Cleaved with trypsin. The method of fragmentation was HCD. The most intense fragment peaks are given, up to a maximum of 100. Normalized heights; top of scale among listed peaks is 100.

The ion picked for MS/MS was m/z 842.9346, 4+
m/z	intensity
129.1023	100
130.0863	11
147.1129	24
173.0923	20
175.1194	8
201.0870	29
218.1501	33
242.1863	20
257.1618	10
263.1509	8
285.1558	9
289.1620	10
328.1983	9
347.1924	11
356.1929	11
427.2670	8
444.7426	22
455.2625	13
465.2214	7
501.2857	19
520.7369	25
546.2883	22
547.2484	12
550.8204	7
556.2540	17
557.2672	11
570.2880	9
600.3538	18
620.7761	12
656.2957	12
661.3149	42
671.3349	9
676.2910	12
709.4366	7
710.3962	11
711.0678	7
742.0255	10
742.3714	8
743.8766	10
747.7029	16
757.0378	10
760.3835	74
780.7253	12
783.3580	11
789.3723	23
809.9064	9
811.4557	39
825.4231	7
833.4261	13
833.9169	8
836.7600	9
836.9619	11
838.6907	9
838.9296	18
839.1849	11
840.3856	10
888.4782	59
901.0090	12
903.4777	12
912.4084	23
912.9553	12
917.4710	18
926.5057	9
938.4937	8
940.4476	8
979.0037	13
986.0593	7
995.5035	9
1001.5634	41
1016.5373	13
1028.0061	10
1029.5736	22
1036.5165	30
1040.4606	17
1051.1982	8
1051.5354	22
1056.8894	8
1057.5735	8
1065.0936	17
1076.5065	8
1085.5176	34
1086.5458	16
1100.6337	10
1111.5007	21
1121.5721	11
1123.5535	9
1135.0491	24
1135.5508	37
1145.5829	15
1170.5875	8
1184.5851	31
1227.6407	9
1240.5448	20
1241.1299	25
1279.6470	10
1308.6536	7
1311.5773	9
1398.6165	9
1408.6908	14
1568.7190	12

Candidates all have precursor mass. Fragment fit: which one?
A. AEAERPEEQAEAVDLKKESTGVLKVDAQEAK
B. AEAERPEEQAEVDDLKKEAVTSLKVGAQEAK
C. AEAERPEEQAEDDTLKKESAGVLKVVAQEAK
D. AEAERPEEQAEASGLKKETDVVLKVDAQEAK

D. b and y ions matched in the spectrum: 34 for A, 18 for B, 18 for C and 43 for D.

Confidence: 0.99
Peak identities: 129.1023 [y1-H2O]; 130.0863 [y1-NH3]; 147.1129 [y1]; 173.0923 [a2]; 201.0870 [b2]; 218.1501 [y2]; 242.1863 [LK internal]; 347.1924 [y3]; 444.7426 [y8²⁺]; 501.2857 [y9²⁺]; 520.7369 [b9²⁺]; 546.2883 [y5]; 547.2484 [b10-H2O²⁺]; 550.8204 [y10²⁺]; 556.2540 [b10²⁺]; 557.2672 [b5]; 600.3538 [y11²⁺]; 620.7761 [b11²⁺]; 656.2957 [b12²⁺]; 661.3149 [y6]; 710.3962 [y20³⁺]; 742.3714 [y7-H2O]; 757.0378 [b21³⁺]; 760.3835 [y7]; 783.3580 [b7]; 836.9619 [y15²⁺]; 888.4782 [y8]; 901.0090 [y16²⁺]; 903.4777 [b25³⁺]; 912.4084 [b8]; 912.9553 [b17²⁺]; 986.0593 [y18²⁺]; 1001.5634 [y9]; 1028.0061 [b19²⁺]; 1029.5736 [y19²⁺]; 1040.4606 [b9]; 1051.1982 [b29³⁺]; 1051.5354 [b29³⁺ 13C]; 1056.8894 [y29³⁺]; 1065.0936 [y20²⁺]; 1076.5065 [b20-H2O²⁺]; 1085.5176 [b20²⁺]; 1100.6337 [y10]; 1111.5007 [b10]; 1135.0491 [b21²⁺]; 1135.5508 [b21²⁺ 13C]; 1184.5851 [b22²⁺]; 1240.5448 [b11]; 1241.1299 [b23²⁺]; 1311.5773 [b12]; 1398.6165 [b13]; 1568.7190 [b15]